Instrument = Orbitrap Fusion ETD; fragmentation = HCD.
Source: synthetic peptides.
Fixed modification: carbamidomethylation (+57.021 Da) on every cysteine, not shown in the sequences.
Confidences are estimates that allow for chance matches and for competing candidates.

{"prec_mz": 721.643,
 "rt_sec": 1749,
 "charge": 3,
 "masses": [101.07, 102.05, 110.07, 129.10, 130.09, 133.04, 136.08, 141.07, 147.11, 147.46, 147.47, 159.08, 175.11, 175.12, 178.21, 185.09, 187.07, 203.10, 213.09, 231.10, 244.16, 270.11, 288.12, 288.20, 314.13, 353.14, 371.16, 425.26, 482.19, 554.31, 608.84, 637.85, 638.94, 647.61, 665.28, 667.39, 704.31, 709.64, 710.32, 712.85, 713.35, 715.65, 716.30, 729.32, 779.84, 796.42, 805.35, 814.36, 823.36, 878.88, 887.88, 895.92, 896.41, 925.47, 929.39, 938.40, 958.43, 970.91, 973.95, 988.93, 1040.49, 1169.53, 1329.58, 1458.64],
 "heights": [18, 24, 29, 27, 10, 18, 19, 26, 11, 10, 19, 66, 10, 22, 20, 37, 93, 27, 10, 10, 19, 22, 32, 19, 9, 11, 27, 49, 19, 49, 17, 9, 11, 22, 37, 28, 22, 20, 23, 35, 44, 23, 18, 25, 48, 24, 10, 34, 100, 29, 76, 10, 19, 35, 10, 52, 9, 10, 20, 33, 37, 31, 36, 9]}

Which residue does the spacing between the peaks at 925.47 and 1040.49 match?
The gap is 115.02, which matches aspartate (D), residue mass 115.03.

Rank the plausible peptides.
1. GETTESTQCEDEELEHLR, very strong, 99%

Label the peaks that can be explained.
y(1)+	175.12
y(2)+	288.20
y(3)+	425.26
y(4)+	554.31
y(5)+	667.39
y(6)+	796.42
y(7)+	925.47
y(8)+	1040.49
y(9)+	1169.53
y(10)+	1329.58
y(10)++	665.28
y(11)++	729.32
y(12)++	779.84
y(13)++	823.36
y(14)++	887.88
y(15)++	938.40
y(16)++	988.93
b(2)+	187.07
b(3)+	288.12
y(13)-H2O++	814.36
y(14)-H2O++	878.88
b(3)-H2O+	270.11
b(4)-H2O+	371.16
a(2)+	159.08
int TT-CO	175.11
int TT-H2O	185.09
int TT	203.10
int ET-H2O	213.09
int ET	231.10
imm(Q)	101.07
imm(E)	102.05
imm(H)	110.07
imm(C(cam))	133.04

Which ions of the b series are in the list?
b2 and b3.

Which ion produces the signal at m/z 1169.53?
m/z 1169.53, ion y(9)+, the last 9 residues (EDEELEHLR), charge 1+.

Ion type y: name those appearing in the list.
y1, y2, y3, y4, y5, y6, y7, y8, y9, y10, y11, y12, y13, y14, y15 and y16.